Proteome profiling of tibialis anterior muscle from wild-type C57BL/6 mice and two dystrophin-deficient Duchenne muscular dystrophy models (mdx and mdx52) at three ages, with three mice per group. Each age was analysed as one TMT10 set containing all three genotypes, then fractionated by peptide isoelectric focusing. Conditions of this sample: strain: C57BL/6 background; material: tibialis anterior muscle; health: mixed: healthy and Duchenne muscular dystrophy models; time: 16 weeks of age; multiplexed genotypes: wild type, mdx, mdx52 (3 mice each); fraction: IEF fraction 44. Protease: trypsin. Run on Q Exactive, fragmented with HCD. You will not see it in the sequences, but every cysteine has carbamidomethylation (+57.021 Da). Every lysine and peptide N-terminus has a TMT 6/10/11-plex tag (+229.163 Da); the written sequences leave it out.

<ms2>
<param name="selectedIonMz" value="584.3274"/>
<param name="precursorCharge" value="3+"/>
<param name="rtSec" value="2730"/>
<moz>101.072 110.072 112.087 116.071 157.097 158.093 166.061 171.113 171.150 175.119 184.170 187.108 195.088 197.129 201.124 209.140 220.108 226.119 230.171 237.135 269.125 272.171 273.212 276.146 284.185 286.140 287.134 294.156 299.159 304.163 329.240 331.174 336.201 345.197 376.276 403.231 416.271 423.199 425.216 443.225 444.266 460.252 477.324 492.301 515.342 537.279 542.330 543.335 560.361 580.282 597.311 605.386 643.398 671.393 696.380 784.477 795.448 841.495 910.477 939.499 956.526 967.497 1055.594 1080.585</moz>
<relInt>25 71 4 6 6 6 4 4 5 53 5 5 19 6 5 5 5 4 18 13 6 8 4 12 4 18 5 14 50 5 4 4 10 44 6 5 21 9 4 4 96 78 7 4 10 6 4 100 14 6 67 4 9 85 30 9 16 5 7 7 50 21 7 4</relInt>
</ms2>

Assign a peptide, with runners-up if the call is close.
DVVQLGDVVHGVER - confident, 99%

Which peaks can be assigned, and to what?
101.072: Q immonium | 110.072: H immonium | 112.087: R-NH3 immonium | 157.097: internal GV | 158.093: y1-NH3 | 171.113: internal LG | 175.119: y1 | 195.088: internal HG | 209.140: internal VH-CO | 230.171: whole tag | 237.135: internal VH | 286.140: internal LGD | 287.134: y2-NH3 | 294.156: internal VHG | 299.159: y5++ | 304.163: y2 | 336.201: internal VVH | 345.197: b1 | 403.231: y3 | 416.271: a2 | 423.199: internal HGVE | 443.225: y4-NH3 | 444.266: b2 | 460.252: y4 | 515.342: a3 | 543.335: b3 | 580.282: y5-NH3 | 597.311: y5 | 643.398: a4 | 671.393: b4 | 696.380: y6 | 784.477: b5 | 795.448: y7 | 841.495: b6 | 910.477: y8 | 939.499: b7-NH3 | 956.526: b7 | 967.497: y9 | 1055.594: b8 | 1080.585: y10

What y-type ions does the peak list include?
y1, y2, y3, y4, y5, y6, y7, y8, y9 and y10.

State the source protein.
NAD-dependent protein deacetylase sirtuin-3 (Sirt3, Q8R104), residues 294 to 307.

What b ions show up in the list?
b1, b2, b3, b4, b5, b6, b7 and b8.